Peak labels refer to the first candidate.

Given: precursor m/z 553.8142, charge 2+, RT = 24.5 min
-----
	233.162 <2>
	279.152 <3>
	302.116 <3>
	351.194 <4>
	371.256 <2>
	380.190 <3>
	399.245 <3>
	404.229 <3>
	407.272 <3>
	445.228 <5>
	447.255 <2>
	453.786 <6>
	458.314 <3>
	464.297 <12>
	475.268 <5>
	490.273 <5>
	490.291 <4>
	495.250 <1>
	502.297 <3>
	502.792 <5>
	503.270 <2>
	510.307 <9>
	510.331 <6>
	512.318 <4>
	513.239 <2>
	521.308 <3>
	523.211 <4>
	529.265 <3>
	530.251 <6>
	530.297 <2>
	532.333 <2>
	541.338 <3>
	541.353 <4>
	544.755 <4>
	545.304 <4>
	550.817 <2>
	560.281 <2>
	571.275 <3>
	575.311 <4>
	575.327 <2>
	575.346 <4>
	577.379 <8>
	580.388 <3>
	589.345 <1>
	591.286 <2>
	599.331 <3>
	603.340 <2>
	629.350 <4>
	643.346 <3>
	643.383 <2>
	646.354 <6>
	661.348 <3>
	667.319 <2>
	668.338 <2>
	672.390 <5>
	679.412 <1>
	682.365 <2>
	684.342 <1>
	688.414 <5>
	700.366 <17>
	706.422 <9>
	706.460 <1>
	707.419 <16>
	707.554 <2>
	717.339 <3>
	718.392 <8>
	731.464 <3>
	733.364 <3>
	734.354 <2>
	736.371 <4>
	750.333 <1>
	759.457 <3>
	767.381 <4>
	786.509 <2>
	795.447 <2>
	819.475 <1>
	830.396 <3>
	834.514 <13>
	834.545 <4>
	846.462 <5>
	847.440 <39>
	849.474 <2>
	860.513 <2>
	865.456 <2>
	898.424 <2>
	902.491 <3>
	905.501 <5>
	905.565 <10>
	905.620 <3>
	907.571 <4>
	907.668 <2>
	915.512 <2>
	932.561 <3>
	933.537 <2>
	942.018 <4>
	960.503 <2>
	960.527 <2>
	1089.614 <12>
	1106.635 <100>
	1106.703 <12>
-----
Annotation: 407.27 is y3 +FIK | 464.30 is y4 +G | 577.38 is y5 +I | 706.42 is y6 +E | 834.51 is y7 +K | 905.57 is y8 +A | 510.31 is y9++ +N | 530.25 is b5 | 643.35 is b6 +I | 700.37 is b7 +G | 847.44 is b8 +F | 960.50 is b9 +I | 447.26 is y4-NH3 | 688.41 is y6-H2O | 513.24 is b5-NH3 | 682.37 is b7-H2O | 830.40 is b8-NH3 | 545.30 is parent-NH3++ | 1106.64 is parent
Call: SNAKEIGFIK
ID confidence: 99%
PTMs: none
Formula: C50H83N13O15
Cleavages seen: 9 of 9
Neutral mass: 1105.614 Da

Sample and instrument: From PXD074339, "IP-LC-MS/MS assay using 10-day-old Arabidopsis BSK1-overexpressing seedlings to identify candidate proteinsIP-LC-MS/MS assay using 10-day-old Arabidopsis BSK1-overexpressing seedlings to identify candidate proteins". The sample was sourced from Arabidopsis thaliana. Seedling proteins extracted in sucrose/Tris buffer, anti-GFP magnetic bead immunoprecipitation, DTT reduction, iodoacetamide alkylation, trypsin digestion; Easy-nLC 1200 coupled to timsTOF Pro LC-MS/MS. Conditions of this sample: material: seedlings; time: 10 days; extract: anti-GFP immunoprecipitation. The digestion used trypsin. Fragmentation by CID; spectra measured on timsTOF Pro.